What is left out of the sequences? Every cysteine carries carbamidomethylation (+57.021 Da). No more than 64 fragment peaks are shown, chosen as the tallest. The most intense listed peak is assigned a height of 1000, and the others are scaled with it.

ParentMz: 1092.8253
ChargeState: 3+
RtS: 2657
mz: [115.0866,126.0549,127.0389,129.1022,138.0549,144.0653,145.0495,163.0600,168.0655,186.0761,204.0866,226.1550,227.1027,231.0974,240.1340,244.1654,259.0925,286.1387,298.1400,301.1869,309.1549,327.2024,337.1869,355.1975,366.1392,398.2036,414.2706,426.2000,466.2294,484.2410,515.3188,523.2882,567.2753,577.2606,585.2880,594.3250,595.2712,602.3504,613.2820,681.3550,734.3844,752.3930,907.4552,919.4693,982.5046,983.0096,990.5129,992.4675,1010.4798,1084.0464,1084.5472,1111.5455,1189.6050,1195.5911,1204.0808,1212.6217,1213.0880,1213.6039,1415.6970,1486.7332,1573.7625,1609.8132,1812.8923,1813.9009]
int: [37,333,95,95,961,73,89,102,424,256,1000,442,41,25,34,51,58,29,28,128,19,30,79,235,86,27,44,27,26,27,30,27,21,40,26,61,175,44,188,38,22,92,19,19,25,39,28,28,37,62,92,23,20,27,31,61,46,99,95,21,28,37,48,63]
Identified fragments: y2 at 244.1654; y3 at 301.1869; y4 at 414.2706; y5 at 515.3188; y6 at 602.3504; y12 at 1212.6217; y17 at 1609.8132; y20 2+ at 982.5046; b2 at 259.0925; b4 at 484.2410; b5 at 613.2820; b10 at 1010.4798; y1-H2O at 129.1022; y2-H2O at 226.1550; y12-NH3 at 1195.5911; b4-H2O at 466.2294; b5-H2O at 595.2712; b5-H2O 2+ at 298.1400; b10-H2O at 992.4675; a2 at 231.0974; a5 at 585.2880; ox HexNAc fragment at 138.0549; ox HexNAc fragment at 144.0653; ox HexNAc-2H2O at 168.0655; ox HexNAc-H2O at 186.0761; ox HexNAc at 204.0866; ox HexHexNAc at 366.1392; Y0 2+ at 1111.5455; Y1 2+ at 1213.0880; internal-EP at 227.1027; internal-PAA at 240.1340; internal-EPK-H2O at 337.1869; internal-EPK at 355.1975; internal-PAASA at 398.2036; internal-PEAQ at 426.2000; internal-PKEPA at 523.2882; internal-PKEPAA at 594.3250; y20 2+ iso1 at 983.0096
Leading candidate: EEPKEPAASAPEAQAN[Glycan:HexNAc2Hex4]STLGPK, probability 90%
Modified residues: an N-glycan of composition HexNAc2Hex4 on N16; Chemical formula: C134H218N28O66; Mass error: -0.7 ppm; Bond coverage: 9 of 21; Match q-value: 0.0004; Taxon: Mus musculus; Precursor neutral mass: 3275.454 Da; Order not fixed by the main ion series: P3-K4, P6-A10, P11-N16, P21-K22

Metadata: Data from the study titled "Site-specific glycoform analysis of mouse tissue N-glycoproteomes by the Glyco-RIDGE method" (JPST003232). Sampled organism(s): Mus musculus. Tissue proteins digested, glycopeptides enriched and desialylated (sialidase), optionally fractionated on ODS; analysed on monolithic column nanoLC with LTQ Orbitrap Velos, data-dependent HCD. Sample details: material: pancreas. Proteins were digested with trypsin. Source instrument: LTQ Orbitrap Velos.